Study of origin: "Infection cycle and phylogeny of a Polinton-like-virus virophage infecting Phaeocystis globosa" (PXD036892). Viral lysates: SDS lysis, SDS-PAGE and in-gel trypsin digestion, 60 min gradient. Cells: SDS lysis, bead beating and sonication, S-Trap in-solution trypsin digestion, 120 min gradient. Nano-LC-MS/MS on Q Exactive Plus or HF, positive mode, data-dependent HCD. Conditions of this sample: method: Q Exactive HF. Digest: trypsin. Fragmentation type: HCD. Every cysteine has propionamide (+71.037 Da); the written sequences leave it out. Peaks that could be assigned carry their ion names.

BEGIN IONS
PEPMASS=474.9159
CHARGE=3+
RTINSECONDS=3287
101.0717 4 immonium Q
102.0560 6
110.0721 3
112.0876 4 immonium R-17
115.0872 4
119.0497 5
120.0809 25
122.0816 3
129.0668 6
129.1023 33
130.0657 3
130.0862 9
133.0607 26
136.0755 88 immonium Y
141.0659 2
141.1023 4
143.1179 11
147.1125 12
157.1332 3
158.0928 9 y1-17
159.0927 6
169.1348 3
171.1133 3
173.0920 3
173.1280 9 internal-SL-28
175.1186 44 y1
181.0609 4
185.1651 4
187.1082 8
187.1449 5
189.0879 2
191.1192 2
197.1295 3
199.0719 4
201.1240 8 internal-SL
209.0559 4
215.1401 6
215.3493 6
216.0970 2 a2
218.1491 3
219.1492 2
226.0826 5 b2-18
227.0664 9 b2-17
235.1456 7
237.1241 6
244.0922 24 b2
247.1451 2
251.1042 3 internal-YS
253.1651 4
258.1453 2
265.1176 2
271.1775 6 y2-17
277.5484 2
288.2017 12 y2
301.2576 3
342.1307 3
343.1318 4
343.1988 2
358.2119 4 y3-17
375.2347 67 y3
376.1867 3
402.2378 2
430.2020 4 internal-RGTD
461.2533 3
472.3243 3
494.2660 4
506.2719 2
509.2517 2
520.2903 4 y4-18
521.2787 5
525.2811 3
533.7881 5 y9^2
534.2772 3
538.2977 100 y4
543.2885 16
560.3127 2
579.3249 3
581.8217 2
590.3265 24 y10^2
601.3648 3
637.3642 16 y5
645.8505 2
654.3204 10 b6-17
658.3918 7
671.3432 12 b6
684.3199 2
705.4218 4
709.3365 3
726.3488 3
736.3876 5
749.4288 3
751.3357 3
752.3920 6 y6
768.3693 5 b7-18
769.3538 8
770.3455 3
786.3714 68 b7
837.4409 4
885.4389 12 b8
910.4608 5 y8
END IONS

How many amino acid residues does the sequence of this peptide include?
The peptide is 12 residues long.

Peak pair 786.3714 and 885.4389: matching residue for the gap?
The interval measures 99.0675 and matches valine (V), residue mass 99.0684.

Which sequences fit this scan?
* DQLRGTDVYSLR (99%)

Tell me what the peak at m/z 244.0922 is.
The peak at m/z 244.0922 comes from b2, that is, the first 2 residues (DQ), charge 1+.

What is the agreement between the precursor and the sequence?
Calculated m/z: 474.9160; error: -0.3 ppm.